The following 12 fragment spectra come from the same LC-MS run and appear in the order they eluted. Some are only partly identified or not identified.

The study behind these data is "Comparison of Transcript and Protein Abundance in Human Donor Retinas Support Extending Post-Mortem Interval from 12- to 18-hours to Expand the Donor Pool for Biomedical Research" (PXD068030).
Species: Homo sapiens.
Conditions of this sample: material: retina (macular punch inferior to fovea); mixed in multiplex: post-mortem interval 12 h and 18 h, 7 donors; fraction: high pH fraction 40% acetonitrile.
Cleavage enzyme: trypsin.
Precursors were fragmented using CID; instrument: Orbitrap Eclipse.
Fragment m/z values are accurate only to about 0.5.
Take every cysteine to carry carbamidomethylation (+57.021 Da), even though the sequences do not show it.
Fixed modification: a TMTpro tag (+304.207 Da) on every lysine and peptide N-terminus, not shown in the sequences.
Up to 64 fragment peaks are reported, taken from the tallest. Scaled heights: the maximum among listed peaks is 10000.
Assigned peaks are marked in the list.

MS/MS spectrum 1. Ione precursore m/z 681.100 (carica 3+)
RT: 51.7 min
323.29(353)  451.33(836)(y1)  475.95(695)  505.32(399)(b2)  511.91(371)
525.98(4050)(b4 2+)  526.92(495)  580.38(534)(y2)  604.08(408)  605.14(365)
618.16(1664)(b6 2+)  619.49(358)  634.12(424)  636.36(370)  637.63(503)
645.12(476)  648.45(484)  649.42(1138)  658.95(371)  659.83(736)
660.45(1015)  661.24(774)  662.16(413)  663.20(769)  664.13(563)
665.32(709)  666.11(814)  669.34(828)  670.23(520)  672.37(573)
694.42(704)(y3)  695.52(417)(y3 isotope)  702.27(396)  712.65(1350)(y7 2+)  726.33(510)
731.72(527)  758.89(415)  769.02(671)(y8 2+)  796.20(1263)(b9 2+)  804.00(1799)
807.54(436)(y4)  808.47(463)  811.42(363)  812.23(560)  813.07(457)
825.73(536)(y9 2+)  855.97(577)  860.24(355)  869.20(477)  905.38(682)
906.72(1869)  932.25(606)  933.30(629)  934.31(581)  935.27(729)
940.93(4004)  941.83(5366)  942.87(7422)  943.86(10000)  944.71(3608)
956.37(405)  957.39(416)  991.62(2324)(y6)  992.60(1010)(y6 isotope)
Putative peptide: SLIKPSINEK
Confidence in the match: 99%
Alternatives: n/a
Mods: only the fixed ones
Stretches of unproven order: P5-S6

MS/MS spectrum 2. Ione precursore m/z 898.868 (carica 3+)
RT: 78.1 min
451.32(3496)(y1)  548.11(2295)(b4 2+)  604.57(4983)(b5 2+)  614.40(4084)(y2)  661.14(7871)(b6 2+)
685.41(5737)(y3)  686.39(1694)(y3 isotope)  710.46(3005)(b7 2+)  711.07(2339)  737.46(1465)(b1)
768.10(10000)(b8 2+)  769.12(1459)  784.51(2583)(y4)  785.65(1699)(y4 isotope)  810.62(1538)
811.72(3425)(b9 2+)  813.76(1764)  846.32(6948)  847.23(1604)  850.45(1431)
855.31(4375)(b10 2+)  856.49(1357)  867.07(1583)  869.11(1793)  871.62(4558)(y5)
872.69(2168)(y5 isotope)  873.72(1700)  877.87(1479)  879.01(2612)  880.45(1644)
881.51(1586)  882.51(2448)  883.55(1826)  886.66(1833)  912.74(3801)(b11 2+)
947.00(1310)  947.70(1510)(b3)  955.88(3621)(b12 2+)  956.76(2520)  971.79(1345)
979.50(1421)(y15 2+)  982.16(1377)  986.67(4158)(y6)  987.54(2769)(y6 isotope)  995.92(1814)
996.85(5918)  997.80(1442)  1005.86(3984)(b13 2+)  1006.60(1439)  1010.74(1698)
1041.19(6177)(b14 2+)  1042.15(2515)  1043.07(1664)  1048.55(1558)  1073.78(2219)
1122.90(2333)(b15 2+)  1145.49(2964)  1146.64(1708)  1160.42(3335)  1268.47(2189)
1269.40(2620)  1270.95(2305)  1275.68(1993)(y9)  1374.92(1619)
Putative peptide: KPLFIIVDSSN[+0.9840]SVAYK
Confidence in the match: 98%
Alternatives: n/a
Mods: deamidation on N11
Stretches of unproven order: P2-L3

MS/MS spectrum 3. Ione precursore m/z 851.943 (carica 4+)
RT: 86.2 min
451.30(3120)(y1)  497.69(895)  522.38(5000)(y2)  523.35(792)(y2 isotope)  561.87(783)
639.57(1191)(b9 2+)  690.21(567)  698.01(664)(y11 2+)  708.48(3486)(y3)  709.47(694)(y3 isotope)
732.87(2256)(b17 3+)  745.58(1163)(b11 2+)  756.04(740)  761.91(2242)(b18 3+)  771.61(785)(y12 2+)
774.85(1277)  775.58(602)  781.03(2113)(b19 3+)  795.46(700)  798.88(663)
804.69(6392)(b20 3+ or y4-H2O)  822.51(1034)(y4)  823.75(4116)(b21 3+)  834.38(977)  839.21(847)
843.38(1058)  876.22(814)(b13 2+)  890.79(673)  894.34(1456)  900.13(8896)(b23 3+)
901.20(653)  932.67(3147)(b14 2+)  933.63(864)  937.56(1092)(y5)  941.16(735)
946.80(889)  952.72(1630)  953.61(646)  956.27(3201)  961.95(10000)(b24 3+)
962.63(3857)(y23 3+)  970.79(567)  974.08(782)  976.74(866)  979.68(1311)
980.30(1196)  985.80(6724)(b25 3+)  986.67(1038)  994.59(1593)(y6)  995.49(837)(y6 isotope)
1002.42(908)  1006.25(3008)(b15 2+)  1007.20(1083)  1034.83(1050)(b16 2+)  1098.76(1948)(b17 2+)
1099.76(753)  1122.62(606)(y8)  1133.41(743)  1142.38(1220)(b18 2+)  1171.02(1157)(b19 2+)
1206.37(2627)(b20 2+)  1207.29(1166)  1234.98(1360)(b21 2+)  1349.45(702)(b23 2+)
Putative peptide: SGAFGHLFRPDNFIFGQSGAGN[+0.9840]NWAK
Confidence in the match: 70%
Alternatives: SGAFGHLFRPDNFIFGQSGAGNN[+0.9840]WAK - 25%

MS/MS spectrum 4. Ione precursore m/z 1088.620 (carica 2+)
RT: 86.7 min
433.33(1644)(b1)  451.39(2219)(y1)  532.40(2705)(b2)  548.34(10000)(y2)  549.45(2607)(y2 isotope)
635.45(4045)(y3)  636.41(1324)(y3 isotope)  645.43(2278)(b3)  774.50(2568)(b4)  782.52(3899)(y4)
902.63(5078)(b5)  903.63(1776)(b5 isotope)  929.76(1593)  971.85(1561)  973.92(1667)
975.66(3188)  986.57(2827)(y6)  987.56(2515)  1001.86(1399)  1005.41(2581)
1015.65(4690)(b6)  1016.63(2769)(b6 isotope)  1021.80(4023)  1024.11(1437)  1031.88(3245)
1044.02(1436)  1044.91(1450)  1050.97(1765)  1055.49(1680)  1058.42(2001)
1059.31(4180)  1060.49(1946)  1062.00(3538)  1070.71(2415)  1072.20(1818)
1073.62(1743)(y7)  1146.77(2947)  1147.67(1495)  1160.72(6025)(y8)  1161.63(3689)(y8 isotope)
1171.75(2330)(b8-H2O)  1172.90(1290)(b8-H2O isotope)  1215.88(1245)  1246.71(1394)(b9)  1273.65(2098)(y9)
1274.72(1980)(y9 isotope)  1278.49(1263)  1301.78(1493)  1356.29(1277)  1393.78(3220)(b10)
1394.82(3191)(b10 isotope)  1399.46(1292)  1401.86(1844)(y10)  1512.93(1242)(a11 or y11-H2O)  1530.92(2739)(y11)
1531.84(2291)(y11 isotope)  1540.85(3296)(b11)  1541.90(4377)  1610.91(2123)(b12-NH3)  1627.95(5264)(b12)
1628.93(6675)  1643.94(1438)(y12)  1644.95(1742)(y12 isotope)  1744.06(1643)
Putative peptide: QVIEQLSSGFFSPK selected as M+1
Confidence in the match: 99%
Alternatives: n/a
Mods: only the fixed ones
Stretches of unproven order: none

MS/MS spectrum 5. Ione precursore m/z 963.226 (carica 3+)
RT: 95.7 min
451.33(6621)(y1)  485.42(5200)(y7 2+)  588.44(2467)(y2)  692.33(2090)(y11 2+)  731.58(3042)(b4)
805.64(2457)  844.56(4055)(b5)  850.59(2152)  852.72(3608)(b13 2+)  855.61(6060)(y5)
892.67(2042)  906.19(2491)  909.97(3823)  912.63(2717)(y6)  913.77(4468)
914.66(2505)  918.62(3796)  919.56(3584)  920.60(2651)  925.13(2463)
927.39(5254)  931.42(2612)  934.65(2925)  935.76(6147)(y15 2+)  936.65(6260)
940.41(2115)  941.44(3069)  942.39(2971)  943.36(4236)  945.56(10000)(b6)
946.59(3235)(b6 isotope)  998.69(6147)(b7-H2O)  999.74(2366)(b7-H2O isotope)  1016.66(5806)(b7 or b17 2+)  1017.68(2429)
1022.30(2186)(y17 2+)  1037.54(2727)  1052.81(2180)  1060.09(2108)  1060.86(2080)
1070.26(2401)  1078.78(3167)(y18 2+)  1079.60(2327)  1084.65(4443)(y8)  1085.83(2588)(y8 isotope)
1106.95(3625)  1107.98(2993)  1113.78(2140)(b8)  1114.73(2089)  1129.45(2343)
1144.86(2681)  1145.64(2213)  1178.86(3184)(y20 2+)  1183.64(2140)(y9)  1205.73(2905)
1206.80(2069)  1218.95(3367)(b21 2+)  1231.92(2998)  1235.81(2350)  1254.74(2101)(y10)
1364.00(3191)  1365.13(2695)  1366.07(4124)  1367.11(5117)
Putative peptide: LISLLTAPVYEQAVDGGPGLHK selected as M+1
Confidence in the match: 99%
Alternatives: n/a
Mods: only the fixed ones
Stretches of unproven order: L1-I2, S3-L4, V9-E11, P18-L20

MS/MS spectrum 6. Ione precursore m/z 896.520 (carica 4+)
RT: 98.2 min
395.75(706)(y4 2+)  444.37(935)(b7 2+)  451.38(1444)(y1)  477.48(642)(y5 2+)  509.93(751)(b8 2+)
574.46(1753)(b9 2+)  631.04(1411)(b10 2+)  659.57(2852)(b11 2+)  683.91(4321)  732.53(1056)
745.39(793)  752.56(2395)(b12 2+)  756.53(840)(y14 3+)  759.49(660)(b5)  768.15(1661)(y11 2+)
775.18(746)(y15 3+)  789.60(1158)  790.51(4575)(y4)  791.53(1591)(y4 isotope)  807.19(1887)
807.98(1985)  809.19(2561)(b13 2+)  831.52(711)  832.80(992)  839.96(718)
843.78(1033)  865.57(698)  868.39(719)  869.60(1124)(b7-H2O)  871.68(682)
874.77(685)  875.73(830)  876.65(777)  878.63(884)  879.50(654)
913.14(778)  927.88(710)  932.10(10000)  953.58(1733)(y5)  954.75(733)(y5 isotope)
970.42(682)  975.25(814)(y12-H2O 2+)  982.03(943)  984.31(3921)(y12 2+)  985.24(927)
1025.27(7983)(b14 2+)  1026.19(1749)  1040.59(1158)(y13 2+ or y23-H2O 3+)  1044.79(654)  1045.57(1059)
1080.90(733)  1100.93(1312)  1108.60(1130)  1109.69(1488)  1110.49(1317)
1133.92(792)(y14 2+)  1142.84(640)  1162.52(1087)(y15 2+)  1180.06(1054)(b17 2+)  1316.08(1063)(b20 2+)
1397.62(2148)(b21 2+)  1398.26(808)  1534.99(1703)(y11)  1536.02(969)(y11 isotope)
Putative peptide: AAALQAGMEIGWLKPVIGSQYPLEK
Confidence in the match: 90%
Alternatives: n/a
Mods: only the fixed ones
Stretches of unproven order: A1-Q5, A6-G7, P15-I17, G18-Q20, P22-E24

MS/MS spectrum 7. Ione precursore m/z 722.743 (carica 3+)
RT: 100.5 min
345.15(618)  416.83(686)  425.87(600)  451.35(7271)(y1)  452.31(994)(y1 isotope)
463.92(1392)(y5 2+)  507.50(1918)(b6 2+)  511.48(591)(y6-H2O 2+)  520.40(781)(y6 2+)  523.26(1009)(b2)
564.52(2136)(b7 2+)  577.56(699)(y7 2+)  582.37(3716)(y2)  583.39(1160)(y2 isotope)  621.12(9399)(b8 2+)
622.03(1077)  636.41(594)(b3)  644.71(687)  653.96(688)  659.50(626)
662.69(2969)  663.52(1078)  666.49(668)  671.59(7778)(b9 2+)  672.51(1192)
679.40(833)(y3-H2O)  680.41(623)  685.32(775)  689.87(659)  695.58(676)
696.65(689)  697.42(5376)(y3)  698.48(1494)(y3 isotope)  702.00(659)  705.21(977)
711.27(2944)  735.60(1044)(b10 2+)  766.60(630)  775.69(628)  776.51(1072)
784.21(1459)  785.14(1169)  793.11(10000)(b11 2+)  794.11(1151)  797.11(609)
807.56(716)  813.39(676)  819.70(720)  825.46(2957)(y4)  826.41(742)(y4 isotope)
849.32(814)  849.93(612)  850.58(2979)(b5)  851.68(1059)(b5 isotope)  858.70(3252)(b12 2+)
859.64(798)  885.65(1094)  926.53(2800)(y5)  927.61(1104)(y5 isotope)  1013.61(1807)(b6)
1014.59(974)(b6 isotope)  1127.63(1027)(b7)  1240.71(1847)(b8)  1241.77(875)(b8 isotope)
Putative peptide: AFLTLYNLTQDMK
Confidence in the match: 99%
Alternatives: n/a
Mods: only the fixed ones
Stretches of unproven order: A1-F2, T4-L5

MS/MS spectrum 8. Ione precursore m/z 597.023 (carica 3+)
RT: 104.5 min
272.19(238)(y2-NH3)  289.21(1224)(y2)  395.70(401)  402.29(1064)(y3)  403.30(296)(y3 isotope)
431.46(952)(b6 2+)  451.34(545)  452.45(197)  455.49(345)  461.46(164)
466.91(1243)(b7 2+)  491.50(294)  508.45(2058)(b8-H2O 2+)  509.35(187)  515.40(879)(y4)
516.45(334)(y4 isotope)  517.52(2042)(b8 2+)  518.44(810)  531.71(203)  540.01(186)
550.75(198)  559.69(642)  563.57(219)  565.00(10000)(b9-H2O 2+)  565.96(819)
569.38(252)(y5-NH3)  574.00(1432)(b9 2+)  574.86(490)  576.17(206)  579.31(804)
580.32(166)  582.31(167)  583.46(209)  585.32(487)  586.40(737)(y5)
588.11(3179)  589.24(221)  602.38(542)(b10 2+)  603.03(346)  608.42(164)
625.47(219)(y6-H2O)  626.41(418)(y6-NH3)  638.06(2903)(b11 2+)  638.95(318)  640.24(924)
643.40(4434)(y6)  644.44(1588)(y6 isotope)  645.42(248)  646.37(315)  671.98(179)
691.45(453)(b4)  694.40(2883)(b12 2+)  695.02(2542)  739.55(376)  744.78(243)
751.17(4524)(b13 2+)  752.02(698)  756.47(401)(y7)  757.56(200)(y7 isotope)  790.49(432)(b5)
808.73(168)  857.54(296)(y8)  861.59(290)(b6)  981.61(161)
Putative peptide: SAN[+0.9840]LVAATLGAILNR
Confidence in the match: 95%
Alternatives: n/a
Mods: deamidation on N3
Stretches of unproven order: S1-L4, N14-R15

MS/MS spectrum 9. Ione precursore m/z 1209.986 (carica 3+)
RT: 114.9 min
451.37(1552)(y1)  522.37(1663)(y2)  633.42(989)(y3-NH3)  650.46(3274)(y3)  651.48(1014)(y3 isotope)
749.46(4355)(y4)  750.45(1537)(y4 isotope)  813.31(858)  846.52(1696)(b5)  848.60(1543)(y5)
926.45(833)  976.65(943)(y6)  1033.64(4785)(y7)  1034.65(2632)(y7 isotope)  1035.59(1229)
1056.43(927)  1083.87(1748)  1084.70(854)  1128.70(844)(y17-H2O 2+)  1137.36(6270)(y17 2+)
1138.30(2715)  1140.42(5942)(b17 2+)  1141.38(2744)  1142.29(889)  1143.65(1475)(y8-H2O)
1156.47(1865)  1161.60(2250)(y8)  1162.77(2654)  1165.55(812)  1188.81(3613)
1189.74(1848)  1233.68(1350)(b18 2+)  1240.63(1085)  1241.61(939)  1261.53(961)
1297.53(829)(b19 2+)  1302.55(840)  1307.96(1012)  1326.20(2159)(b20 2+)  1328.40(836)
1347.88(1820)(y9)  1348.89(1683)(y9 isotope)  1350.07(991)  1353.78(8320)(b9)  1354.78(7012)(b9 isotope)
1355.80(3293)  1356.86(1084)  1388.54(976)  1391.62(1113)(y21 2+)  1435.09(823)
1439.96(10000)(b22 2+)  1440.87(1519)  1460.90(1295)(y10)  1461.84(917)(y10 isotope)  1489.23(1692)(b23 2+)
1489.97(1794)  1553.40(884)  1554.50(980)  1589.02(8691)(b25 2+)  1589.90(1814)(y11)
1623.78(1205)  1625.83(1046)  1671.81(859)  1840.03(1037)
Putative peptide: TVDLLCSIFPCEVAQQ[+0.9840]LWQGQVVQAK selected as M+1
Confidence in the match: 80%
Alternatives: TVDLLCSIFPCEVAQ[+0.9840]QLWQGQVVQAK selected as M+1 - 10%

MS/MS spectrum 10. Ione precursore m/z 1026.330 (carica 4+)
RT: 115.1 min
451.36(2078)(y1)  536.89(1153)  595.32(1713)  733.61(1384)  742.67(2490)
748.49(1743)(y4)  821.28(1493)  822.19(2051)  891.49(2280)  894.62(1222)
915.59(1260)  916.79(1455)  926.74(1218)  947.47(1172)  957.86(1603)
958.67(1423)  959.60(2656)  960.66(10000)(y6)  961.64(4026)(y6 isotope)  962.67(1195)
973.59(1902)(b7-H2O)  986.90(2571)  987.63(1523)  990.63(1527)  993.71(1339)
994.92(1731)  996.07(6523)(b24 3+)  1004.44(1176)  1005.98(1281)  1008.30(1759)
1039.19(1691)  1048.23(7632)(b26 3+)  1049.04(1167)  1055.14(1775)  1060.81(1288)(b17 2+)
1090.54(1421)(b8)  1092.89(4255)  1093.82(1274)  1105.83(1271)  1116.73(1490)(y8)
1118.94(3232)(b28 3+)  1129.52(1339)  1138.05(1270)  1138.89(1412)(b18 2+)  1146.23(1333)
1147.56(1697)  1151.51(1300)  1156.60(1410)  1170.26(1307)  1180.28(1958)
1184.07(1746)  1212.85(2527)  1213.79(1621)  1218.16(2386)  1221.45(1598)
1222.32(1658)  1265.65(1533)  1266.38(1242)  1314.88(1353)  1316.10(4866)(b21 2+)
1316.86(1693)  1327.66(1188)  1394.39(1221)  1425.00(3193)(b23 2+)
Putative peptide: NIGLSDSVVYLLINSQVRPEQFAHGVPDLALK selected as M+1
Confidence in the match: 35%
Alternatives: NIGLSDSVVYLLIN[+0.9840]SQVRPEQFAHGVPDLALK - 20%

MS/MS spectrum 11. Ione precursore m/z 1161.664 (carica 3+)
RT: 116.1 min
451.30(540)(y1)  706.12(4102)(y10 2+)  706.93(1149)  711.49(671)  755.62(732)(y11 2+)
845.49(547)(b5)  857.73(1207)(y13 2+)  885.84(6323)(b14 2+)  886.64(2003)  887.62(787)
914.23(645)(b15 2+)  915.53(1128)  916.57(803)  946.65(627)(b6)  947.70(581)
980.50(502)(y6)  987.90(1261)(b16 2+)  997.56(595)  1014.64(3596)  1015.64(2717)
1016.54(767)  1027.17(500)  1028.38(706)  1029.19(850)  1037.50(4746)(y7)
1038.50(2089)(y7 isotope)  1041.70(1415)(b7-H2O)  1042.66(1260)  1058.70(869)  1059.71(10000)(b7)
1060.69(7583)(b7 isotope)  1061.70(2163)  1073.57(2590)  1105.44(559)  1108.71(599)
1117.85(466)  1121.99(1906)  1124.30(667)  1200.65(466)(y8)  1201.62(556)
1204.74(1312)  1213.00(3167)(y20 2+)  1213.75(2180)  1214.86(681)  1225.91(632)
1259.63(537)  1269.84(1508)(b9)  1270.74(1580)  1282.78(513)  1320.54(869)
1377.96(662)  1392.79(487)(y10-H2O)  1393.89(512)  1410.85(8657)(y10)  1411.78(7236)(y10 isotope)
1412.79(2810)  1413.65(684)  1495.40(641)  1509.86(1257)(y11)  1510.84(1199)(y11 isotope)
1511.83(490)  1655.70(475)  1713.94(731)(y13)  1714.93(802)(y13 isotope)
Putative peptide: SLLNITIPISLSNVGFVPLYGGDQTQK
Confidence in the match: 90%
Alternatives: n/a
Mods: only the fixed ones
Stretches of unproven order: S1-I5, P8-I9, S10-V14, P18-L19, G22-Q26

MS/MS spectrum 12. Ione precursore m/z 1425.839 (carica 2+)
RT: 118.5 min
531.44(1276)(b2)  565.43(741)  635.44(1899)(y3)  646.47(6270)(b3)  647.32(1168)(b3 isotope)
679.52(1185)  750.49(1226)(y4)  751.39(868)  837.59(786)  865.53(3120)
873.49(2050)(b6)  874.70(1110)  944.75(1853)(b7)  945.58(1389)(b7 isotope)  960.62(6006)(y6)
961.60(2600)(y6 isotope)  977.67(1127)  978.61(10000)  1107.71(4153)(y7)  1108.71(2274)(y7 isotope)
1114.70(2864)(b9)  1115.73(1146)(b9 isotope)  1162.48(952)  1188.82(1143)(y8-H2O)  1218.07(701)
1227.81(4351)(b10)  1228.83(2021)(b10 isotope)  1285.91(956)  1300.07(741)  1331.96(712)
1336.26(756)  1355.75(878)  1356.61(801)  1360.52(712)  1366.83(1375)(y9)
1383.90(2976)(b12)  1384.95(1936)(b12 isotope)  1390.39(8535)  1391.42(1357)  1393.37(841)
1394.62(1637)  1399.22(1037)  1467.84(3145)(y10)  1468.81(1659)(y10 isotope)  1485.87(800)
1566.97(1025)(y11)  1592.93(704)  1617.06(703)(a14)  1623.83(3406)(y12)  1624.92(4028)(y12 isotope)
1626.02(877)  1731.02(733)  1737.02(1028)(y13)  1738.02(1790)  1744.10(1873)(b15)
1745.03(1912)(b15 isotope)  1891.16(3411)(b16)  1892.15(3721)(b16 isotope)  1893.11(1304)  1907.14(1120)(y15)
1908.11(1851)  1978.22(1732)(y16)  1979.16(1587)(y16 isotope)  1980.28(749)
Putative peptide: LIN[+0.9840]GGIAGLIGVTCVFPIDLAK
Confidence in the match: 98%
Alternatives: n/a
Mods: deamidation on N3
Stretches of unproven order: L1-I2, G4-I6, G8-L9, C14-V15, P17-I18, L20-K22